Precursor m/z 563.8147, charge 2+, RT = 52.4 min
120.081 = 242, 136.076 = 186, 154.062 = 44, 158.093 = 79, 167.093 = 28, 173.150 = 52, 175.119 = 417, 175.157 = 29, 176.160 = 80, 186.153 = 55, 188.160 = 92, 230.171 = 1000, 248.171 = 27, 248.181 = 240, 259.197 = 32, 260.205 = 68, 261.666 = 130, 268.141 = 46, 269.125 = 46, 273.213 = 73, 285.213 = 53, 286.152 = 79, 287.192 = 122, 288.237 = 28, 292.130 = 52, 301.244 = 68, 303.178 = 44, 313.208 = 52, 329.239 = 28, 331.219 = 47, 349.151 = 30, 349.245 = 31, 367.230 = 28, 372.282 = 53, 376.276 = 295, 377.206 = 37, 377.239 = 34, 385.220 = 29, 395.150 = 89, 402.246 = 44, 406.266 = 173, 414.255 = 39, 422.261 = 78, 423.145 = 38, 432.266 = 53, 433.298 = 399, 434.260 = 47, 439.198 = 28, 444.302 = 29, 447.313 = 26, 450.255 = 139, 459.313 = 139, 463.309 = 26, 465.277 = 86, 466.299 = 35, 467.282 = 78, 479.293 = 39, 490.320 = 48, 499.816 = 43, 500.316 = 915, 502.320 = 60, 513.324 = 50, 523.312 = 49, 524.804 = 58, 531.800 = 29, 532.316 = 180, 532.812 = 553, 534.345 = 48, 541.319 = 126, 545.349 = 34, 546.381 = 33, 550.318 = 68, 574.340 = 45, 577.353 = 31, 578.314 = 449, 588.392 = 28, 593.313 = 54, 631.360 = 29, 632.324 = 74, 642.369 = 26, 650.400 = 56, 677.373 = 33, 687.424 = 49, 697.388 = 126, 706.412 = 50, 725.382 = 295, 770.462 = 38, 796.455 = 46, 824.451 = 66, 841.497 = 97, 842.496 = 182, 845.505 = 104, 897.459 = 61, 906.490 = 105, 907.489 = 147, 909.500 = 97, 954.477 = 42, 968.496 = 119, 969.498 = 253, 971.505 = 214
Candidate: (+229.16)-GYQFVQR (confidence 99%)
Modifications: a TMT 6/10/11-plex tag on the N-terminus
Formula: C49[13C]4H80N13[15N]O13
Monoisotopic mass: 1125.6134 Da
Precursor neutral mass: 1125.615 Da
Residues whose order the peaks leave open: none
Peak identities:
* 175.119 = y1
* 303.178 = y2
* 402.246 = y3
* 677.373 = y5
* 287.192 = b1
* 450.255 = b2
* 578.314 = b3
* 725.382 = b4
* 824.451 = b5
* 158.093 = y1-NH3
* 286.152 = y2-NH3
* 385.220 = y3-NH3
* 259.197 = a1
* 422.261 = a2
* 550.318 = a3
* 697.388 = a4
* 796.455 = a5
* 439.198 = int(YQF)
* 120.081 = immonium F
* 136.076 = immonium Y
* 230.171 = cleaved tag

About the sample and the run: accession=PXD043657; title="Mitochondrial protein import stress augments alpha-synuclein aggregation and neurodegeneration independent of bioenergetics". The sample under study is from Mus musculus. Sample details: material: spinal cord, Triton X-100 insoluble fraction; extract: 0.5% Triton X-100 insoluble fraction. The protease used was trypsin. Instrument = Orbitrap Fusion Lumos.